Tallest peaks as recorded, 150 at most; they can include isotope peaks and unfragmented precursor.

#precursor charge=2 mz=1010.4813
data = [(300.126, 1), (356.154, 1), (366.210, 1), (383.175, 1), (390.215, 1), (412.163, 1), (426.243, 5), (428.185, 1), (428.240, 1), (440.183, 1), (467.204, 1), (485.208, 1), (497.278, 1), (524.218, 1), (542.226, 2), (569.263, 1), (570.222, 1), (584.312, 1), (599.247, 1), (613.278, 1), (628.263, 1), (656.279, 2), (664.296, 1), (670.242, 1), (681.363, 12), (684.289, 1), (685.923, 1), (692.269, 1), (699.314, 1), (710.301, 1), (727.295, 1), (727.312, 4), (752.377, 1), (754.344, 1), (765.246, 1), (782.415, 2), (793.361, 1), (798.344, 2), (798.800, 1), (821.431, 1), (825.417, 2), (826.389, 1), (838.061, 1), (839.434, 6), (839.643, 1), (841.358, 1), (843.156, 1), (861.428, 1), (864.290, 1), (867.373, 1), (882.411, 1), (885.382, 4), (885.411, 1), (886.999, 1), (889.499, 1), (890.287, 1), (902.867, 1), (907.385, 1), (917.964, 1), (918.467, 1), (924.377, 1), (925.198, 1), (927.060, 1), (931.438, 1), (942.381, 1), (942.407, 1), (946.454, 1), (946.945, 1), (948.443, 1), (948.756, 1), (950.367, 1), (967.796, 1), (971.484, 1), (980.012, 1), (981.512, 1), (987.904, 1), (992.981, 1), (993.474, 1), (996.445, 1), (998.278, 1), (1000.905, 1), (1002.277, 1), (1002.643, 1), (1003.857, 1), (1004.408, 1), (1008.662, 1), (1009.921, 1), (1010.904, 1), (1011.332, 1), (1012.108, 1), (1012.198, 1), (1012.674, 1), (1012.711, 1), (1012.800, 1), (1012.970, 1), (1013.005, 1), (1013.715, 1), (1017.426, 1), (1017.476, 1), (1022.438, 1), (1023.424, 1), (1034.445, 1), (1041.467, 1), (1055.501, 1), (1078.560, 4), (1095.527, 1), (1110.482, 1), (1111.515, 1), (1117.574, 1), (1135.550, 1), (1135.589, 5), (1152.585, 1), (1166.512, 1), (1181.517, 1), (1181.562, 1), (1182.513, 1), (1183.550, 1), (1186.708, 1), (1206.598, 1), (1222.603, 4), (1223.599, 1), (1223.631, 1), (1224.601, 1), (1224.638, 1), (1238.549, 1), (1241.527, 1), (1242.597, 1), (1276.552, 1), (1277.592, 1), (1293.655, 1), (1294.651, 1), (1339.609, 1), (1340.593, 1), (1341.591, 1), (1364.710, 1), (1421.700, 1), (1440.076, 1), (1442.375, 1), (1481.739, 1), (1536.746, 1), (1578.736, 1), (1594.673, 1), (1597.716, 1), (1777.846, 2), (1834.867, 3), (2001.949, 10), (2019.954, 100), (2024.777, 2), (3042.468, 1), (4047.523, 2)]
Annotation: 300.126 b4, 426.243 y4, 428.185 b6, 467.204 b7-H2O, 485.208 b7, 497.278 y5, 524.218 b8-H2O, 542.226 b8, 584.312 y6, 599.247 b9, 656.279 b10, 681.363 y7, 699.314 a11, 727.312 b11, 782.415 y8, 798.344 b12, 821.431 y9-H2O, 825.417 y21^2, 839.434 y9, 867.373 b13-H2O, 885.382 b13, 924.377 b14-H2O, 942.407 b14, 946.454 y25^2, 981.512 y11, 1078.560 y12, 1110.482 b16, 1117.574 y13-H2O, 1135.589 y13, 1181.517 b17, 1182.513 b17 13C, 1222.603 y14, 1223.599 y14 13C, 1224.601 y14 13C2, 1238.549 b18, 1293.655 y15, 1294.651 y15 13C, 1339.609 b19, 1364.710 y16, 1421.700 y17, 1777.846 y23, 1834.867 y24, 2019.954 parent
Best hit: [+57.0215]-AGGGAGGGGGAASGPAAGTPSAPGPR, probability 70%
Neutral mass: 2018.948 Da

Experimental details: Species sampled: Mus musculus. Sample details: material: sperm; genotype: wild type; extract: urea lysate, trypsin digest. Proteins were proteolysed with trypsin. Acquisition instrument: timsTOF Pro.